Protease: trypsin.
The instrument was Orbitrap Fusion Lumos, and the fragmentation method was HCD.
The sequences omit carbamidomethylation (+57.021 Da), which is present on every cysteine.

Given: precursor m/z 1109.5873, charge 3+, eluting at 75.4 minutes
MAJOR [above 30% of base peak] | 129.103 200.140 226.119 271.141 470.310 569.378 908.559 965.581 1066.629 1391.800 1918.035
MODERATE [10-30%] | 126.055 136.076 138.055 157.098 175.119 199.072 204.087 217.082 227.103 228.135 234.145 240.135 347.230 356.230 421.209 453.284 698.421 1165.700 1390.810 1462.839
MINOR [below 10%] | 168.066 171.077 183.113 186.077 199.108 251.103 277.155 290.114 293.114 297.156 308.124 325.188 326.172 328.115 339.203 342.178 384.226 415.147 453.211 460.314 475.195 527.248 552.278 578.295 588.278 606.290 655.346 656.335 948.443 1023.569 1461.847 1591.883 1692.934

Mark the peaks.
m/z 175.119: y1+
m/z 470.310: y4+
m/z 569.378: y5+
m/z 698.421: y6+
m/z 908.559: y8+
m/z 965.581: y9+
m/z 1066.629: y10+
m/z 1165.700: y11+
m/z 1391.800: y13+
m/z 1462.839: y14+
m/z 1591.883: y15+
m/z 1692.934: y16+
m/z 1918.035: y18+
m/z 1023.569: y19++
m/z 157.098: b2+
m/z 271.141: b3+
m/z 384.226: b4+
m/z 356.230: y3-NH3+
m/z 453.284: y4-NH3+
m/z 552.278: b7-NH3+
m/z 129.103: a2+
m/z 199.108: int PQ[+0.9840]-CO
m/z 200.140: int NI-CO
m/z 226.119: int PQ
m/z 227.103: int PQ[+0.9840]
m/z 228.135: int NI
m/z 251.103: int SY
m/z 277.155: int YI
m/z 290.114: int GSY-H2O
m/z 293.114: int YE
m/z 308.124: int GSY
m/z 326.172: int PQ[+0.9840]V
m/z 342.178: int NIGG
m/z 421.209: int YEK
m/z 527.248: int SYIY
m/z 136.076: immonium Y

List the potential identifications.
* GVNIGGAGSYIYEKPQTEAPQ[+0.9840]VTGPIEVPVVR	0.90

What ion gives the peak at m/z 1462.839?
You are looking at y14+ at m/z 1462.839, which corresponds to the last 14 residues (APQVTGPIEVPVVR), charge 1+.